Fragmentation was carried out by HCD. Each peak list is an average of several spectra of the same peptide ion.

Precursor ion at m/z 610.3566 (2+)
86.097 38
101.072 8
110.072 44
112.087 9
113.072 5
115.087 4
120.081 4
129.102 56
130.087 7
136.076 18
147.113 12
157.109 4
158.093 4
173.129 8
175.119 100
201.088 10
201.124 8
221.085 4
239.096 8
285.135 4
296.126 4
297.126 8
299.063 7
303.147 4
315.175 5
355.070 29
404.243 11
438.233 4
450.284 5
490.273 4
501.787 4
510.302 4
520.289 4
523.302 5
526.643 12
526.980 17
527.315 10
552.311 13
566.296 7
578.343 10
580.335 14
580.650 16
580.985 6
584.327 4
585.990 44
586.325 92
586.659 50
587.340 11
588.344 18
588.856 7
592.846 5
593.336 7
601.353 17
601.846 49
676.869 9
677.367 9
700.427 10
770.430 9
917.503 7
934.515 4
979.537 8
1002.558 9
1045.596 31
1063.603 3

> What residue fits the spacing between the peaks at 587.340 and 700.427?
gap=113.087; residue=leucine or isoleucine (L/I); residue mass=113.084

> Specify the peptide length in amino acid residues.
The peptide has 9 residues.

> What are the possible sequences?
1. VTYRIHFKR | almost certain

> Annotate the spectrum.
y1 at 175.119, p-NH3^2+ at 601.846, Imm-H at 110.072, Imm-L/I at 86.097, b8 at 1045.596, Imm-Y at 136.076, p-H2O^2+ at 601.353, y8-NH3^2+ at 552.311, y4 at 587.340, y5 at 700.427, b6 at 770.430, Imm-R-NH3 at 112.087, y7-NH3 at 1002.558, b2 at 201.124, a2 at 173.129, b7 at 917.503, y3 at 450.284, b8^2+ at 523.302, y7-NH3^2+ at 501.787, internal HF at 285.135, Imm-F at 120.081, b4 at 520.289, y1-NH3 at 158.093, y7^2+ at 510.302, y1-H2O at 157.109

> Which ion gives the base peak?
Ion: y1. m/z: 175.119. Corresponds to the last residue (R), charge 1+.

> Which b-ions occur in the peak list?
b2, b4, b6, b7 and b8.